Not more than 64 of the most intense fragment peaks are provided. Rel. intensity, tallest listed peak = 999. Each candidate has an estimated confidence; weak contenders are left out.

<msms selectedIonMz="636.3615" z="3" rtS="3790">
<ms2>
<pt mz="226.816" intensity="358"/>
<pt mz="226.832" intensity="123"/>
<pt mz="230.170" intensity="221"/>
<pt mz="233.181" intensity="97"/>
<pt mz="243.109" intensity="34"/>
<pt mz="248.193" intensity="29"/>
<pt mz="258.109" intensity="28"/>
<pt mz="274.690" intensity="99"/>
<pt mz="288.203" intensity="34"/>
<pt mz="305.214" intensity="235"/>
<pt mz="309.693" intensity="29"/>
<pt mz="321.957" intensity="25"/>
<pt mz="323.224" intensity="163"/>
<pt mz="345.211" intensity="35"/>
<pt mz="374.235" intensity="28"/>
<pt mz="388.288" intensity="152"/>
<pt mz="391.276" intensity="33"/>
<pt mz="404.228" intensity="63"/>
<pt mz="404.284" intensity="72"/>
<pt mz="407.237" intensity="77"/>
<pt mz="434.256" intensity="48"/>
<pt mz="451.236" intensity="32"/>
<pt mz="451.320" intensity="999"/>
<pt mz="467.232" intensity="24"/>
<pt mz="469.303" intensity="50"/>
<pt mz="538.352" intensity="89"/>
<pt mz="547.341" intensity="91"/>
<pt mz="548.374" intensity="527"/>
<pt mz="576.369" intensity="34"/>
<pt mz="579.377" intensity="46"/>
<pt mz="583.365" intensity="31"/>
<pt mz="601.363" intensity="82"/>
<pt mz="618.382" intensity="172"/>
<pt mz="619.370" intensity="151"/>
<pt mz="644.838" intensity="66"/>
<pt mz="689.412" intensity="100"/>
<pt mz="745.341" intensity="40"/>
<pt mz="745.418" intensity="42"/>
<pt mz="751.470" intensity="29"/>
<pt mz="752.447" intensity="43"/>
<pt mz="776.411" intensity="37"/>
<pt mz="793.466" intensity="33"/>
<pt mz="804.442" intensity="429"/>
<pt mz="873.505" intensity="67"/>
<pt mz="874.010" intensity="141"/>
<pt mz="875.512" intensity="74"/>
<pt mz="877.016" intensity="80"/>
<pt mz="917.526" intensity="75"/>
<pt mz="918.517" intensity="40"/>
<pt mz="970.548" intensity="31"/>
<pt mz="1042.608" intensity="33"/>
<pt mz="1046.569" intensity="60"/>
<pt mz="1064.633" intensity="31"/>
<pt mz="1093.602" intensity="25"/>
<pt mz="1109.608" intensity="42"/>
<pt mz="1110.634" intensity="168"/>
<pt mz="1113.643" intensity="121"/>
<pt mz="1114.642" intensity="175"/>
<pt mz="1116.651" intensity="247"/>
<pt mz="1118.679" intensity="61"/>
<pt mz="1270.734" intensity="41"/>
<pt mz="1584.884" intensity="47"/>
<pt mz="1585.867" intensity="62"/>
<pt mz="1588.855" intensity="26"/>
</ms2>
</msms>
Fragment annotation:
451.320: y1
548.374: y2
804.442: b5
305.214: whole tag
618.382: b3
689.412: b4
274.690: y2²⁺
547.341: b2
917.526: b6
1046.569: b7
434.256: b1
243.109: int. ANG
258.109: int. AAD
Top hit: (tmtpro)-EIAADLEANGAPK(tmtpro) (99%)
Modified residues: a TMTpro tag on the N-terminus and a TMTpro tag on K13 | Error: -1.6 ppm | Intensity explained: 43% | Bonds covered: 9 of 12 | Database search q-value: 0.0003 | Observed mass: 1906.063 Da

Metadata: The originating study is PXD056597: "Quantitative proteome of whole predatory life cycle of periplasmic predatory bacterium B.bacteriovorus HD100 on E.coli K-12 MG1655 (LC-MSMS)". Organism: Bdellovibrio bacteriovorus HD100. Sample details: strain: HD100 and K-12 MG1655; material: cell pellet; genotype: wild type; medium: Ca/HEPES buffer. enzyme=trypsin. Note that the instrument was Orbitrap Fusion Lumos.